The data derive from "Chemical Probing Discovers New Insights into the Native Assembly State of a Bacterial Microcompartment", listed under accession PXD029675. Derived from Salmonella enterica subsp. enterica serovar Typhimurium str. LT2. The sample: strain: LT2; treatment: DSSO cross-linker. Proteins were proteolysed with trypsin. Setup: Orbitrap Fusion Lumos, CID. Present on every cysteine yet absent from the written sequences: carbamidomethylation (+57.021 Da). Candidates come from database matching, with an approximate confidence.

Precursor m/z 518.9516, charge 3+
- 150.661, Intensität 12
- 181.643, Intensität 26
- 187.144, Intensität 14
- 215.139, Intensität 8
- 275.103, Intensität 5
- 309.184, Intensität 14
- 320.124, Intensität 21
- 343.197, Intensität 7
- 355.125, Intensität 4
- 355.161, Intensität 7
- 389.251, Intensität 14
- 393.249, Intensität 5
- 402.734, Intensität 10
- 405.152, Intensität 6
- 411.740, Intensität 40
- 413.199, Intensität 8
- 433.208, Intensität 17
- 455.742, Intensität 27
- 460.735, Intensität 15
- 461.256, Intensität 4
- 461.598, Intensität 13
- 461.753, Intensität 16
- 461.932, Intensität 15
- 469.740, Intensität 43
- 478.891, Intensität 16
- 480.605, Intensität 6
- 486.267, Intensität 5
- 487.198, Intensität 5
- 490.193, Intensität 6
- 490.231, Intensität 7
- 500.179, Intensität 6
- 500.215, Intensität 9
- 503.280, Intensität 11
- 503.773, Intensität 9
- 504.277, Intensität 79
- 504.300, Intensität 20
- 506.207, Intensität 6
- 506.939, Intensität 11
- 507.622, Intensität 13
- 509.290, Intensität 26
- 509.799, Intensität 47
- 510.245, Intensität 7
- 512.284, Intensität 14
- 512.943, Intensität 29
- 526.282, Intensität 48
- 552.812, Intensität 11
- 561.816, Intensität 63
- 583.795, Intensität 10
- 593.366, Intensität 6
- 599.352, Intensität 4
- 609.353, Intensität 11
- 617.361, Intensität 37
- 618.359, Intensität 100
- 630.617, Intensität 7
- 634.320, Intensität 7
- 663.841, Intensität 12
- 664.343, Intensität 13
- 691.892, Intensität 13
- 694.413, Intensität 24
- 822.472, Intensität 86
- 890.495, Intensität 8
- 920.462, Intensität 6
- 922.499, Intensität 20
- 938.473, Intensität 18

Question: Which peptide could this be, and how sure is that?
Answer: {"DGFLAHSPLLDTLR": 0.99}

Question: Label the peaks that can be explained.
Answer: [(389.251, "y3"), (504.277, "y4"), (617.361, "y5"), (309.184, "y5^2"), (561.816, "y10^2"), (618.359, "y11^2"), (691.892, "y12^2"), (461.598, "y12^3"), (480.605, "y13^3"), (320.124, "b3"), (433.208, "b4"), (413.199, "b8^2"), (938.473, "b9"), (469.740, "b9^2"), (526.282, "b10^2"), (583.795, "b11^2"), (634.320, "b12^2"), (486.267, "y4-18"), (599.352, "y5-18"), (552.812, "y10-18^2"), (609.353, "y11-18^2"), (920.462, "b9-18"), (460.735, "b9-18^2"), (512.943, "precursor-18^3"), (187.144, "int TL-28"), (215.139, "int TL"), (461.932, "y12^3 M+1")]